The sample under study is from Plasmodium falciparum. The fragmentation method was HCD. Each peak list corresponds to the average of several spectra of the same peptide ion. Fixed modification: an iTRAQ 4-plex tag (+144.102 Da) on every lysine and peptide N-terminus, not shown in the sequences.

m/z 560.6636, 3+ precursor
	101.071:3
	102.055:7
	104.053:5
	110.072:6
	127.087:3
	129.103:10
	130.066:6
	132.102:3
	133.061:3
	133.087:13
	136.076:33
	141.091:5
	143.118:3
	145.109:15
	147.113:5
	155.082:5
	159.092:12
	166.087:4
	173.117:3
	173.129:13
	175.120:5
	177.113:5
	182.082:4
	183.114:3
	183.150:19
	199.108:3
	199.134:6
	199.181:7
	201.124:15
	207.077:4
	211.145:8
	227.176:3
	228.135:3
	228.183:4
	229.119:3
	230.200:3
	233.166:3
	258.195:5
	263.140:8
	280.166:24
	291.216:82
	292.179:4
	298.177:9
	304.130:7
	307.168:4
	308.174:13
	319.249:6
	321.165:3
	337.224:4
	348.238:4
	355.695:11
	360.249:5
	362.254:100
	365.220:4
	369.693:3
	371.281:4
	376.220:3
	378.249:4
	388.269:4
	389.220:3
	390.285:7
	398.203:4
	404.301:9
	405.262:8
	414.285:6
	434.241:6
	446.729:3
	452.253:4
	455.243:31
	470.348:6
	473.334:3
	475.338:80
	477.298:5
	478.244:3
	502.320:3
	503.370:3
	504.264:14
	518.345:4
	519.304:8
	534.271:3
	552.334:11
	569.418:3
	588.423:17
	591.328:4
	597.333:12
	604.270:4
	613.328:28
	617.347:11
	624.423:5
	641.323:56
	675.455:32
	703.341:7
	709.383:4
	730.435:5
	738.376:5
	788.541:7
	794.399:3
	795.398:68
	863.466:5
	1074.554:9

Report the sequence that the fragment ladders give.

For precursor m/z 560.6636 and charge 3+: neutral mass 1678.969 Da.

y series, read from the C-terminus, starting from water plus a proton (19.018):
y1 291.216: +272.198 = K(+144.10)
y2 362.254: +71.038 = A
y3 475.338: +113.084 = L/I
y4 588.423: +113.085 = L/I
y5 675.455: +87.032 = S
y6 788.541: +113.086 = L/I
From the last y ion to the whole peptide (MH+): 891.44 = unidentified residues

Here is the b series, read from the N-terminus and starting from a proton (1.007):
b1 308.174: +307.167 = Y with the terminal +144.10
b2 455.243: +147.069 = F
b3 641.323: +186.080 = W
b4 738.376: +97.053 = P
b5 795.398: +57.022 = G

From b 795.398, y 788.541 and the neutral mass: 97.04 = P

matched_peptide = YFWPGPLSIIAK; calculated_mass = 1678.969 Da. Telling L from I takes more than these masses.

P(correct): 99%
Explained peaks:
  291.22 y1 +K
  362.25 y2 +A
  475.34 y3 +I
  588.42 y4 +I
  675.46 y5 +S
  788.54 y6 +L
  308.17 b1 +Y
  455.24 b2 +F
  641.32 b3 +W
  738.38 b4 +P
  795.40 b5 +G
  173.12 y2-NH3++
  1074.55 b8-H2O
  613.33 a3
  127.09 internal PG-CO
  155.08 internal PG
  173.13 internal LS-CO
  183.11 internal LS-H2O
  183.15 internal PL-CO
  199.18 internal II-CO
  201.12 internal LS
  211.15 internal PL
  227.18 internal II
  280.17 internal PLS-H2O
  298.18 internal PLS
  365.22 internal PGPL
  452.25 internal PGPLS
  136.08 Y immonium
  159.09 W immonium
  145.11 cleaved tag